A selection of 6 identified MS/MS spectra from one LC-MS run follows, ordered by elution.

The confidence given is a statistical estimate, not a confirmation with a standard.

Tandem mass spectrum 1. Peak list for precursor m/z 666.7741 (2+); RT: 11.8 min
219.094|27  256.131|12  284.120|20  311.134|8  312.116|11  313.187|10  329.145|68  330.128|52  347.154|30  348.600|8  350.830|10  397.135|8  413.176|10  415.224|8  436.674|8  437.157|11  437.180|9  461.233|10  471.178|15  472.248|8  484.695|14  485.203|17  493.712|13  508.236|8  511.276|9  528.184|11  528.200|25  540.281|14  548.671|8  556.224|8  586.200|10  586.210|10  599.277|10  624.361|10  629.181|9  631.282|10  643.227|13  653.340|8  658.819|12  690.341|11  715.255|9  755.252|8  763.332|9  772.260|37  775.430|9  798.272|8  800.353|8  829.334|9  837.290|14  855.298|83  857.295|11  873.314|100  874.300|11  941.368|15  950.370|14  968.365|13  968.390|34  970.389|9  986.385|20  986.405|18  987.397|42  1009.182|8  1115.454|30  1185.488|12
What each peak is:
- 219.094: y2 +AE
- 347.154: y3 +Q
- 690.341: y6 +ETI
- 284.120: b3 +GPE
- 528.200: b5 +ED
- 643.227: b6 +D
- 772.260: b7 +E
- 873.314: b8 +T
- 986.385: b9 +I
- 1185.488: b11 +QA
- 329.145: y3-H2O
- 330.128: y3-NH3
- 855.298: b8-H2O
- 968.390: b9-H2O
- 256.131: a3
- 313.187: IQA internal
- 586.200: PEEDD internal
Call: GPEEDDETIQAE (confidence 99%)

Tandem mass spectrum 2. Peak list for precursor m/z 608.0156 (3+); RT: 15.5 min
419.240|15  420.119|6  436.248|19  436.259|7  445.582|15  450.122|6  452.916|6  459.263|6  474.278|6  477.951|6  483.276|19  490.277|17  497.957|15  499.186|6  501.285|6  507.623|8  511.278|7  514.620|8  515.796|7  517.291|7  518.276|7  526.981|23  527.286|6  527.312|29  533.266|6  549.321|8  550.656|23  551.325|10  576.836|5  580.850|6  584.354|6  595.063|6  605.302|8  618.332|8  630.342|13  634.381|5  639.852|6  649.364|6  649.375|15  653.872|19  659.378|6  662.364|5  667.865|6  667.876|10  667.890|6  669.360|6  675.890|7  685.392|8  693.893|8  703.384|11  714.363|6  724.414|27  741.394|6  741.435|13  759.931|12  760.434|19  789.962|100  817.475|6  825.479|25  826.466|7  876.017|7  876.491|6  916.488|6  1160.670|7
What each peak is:
- 1160.670: y10
- 580.850: y10(2+)
- 649.375: y11(2+) +H
- 741.435: y13(2+) +LA
- 789.962: y14(2+) +P
- 526.981: y14(3+)
- 825.479: y15(2+) +A
- 550.656: y15(3+)
- 876.017: y16(2+) +T
- 662.364: b7
- 501.285: b10(2+) +PNK
- 675.890: y12-H2O(2+)
- 436.259: b5-H2O
- 419.240: PLAH internal
- 630.342: PLAHPN internal
- 527.312: y14(3+) M+1
Call: ATAPLAHPNKPKDHVLL (confidence 90%)

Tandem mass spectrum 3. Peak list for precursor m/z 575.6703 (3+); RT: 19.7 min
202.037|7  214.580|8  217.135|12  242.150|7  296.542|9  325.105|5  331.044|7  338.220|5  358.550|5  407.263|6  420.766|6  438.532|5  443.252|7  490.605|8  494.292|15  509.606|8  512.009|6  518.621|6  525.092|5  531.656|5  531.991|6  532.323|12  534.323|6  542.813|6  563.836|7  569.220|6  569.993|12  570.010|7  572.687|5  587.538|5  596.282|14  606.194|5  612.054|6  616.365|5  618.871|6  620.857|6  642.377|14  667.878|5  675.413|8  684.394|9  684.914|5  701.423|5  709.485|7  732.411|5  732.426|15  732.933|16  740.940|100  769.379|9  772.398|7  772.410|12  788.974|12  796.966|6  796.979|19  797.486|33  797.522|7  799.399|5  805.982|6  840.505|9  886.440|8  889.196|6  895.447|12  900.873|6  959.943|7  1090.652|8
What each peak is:
- 772.410: y7
- 443.252: y8(2+) +L
- 684.394: y12(2+)
- 740.940: y13(2+) +I
- 797.486: y14(2+) +I
- 531.991: y14(3+)
- 642.377: b5
- 840.505: b7 +VV
- 420.766: b7(2+)
- 534.323: b9(2+) +LN
- 732.933: b13(2+)
- 796.979: b14(2+) +K
- 732.426: y13-NH3(2+)
- 788.974: y14-NH3(2+)
- 217.135: a2
- 569.993: p-NH3(3+)
- 242.150: IQ internal
- 532.323: y14(3+) M+1
Call: MIIQRVVLNSRPGKN (confidence 99%)

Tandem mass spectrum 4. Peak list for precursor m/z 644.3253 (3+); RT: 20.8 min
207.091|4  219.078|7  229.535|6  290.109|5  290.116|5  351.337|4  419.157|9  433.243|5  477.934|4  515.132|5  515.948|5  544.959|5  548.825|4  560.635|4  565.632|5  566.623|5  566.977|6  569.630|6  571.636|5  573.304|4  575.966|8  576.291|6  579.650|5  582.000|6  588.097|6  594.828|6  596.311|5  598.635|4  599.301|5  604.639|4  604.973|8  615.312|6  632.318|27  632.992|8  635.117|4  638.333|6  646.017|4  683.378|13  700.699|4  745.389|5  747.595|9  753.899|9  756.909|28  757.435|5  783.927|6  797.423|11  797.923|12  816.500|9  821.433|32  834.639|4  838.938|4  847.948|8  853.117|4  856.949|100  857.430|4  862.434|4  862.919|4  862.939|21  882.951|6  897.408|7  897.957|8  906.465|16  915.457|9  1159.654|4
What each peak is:
- 897.408: y9
- 683.378: y13(2+)
- 756.909: y14(2+) +F
- 821.433: y15(2+) +E
- 856.949: y16(2+) +A
- 571.636: y16(3+)
- 615.312: y17(3+) +M
- 219.078: b2 +SM
- 290.116: b3 +A
- 419.157: b4 +E
- 906.465: b8
- 797.423: b15(2+)
- 862.939: b16(2+) +M
- 847.948: y16-H2O(2+)
- 897.957: b17-NH3(2+)
- 638.333: p-H2O(3+)
- 797.923: b15(2+) M+1
Call: SMAEFLKVKGEKSGTMST (confidence 90%)

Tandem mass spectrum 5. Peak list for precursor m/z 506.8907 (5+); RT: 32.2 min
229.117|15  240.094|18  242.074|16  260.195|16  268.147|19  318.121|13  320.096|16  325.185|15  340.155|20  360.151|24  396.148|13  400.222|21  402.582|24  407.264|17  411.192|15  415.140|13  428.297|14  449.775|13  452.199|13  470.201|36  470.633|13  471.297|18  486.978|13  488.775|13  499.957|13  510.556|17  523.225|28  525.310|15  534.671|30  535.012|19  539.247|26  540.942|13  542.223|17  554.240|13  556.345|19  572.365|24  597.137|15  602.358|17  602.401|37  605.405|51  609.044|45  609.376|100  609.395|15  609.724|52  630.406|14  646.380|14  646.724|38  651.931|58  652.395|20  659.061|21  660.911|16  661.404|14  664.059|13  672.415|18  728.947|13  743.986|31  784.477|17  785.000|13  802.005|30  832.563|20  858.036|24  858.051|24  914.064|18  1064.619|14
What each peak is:
- 260.195: y2 +LK
- 407.264: y3 +F
- 605.405: y5 +VV
- 832.563: y7 +KV
- 602.401: y10(2+) +KKD
- 651.931: y11(2+) +V
- 743.986: y13(2+) +AL
- 534.671: y14(3+) +D
- 858.051: y15(2+) +L
- 572.365: y15(3+)
- 360.151: b5
- 470.201: b6-H2O
- 542.223: b7-NH3
Call: ASSGGQAEQLDALVKKDKVVVFLK (confidence 90%)

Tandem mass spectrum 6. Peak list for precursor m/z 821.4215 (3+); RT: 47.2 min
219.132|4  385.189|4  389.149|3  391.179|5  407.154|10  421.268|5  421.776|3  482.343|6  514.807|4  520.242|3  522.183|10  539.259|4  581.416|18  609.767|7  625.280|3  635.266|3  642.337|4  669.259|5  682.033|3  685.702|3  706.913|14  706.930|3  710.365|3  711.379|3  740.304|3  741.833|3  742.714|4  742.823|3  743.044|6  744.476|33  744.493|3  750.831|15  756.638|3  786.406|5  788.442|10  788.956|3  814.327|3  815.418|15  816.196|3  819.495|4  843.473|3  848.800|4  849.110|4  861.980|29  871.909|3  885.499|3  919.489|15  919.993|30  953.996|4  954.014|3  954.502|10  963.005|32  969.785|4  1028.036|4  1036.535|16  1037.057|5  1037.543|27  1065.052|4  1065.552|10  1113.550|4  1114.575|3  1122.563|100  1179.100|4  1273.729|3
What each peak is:
- 219.132: y2 +LS
- 391.179: y4 +GD
- 625.280: y6 +SF
- 740.304: y7 +D
- 482.343: b4
- 581.416: b5 +V
- 744.476: b6 +Y
- 421.268: b7(2+) +P
- 706.913: b11(2+)
- 788.442: b12(2+) +Y
- 861.980: b13(2+) +F
- 919.489: b14(2+) +D
- 963.005: b15(2+) +S
- 1036.535: b16(2+) +F
- 1065.052: b17(2+) +G
- 1122.563: b18(2+) +D
- 1179.100: b19(2+) +L
- 520.242: y5-H2O
- 953.996: b15-H2O(2+)
- 954.502: b15-NH3(2+)
- 1028.036: b16-NH3(2+)
- 1113.550: b18-H2O(2+)
- 815.418: p-H2O(3+)
- 385.189: PWT internal
- 407.154: DSFG internal
- 919.993: b14(2+) M+1
- 1065.552: b17(2+) M+1
Call: RLLVVYPWTQRYFDSFGDLS (confidence 99%)

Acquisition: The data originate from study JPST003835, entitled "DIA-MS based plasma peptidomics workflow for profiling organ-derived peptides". Biological source: Mus musculus. Experimental condition: material: kidney; extract: endogenous peptide extract. Data were acquired on peptides that had not been treated with a protease. The instrument used was timsTOF HT.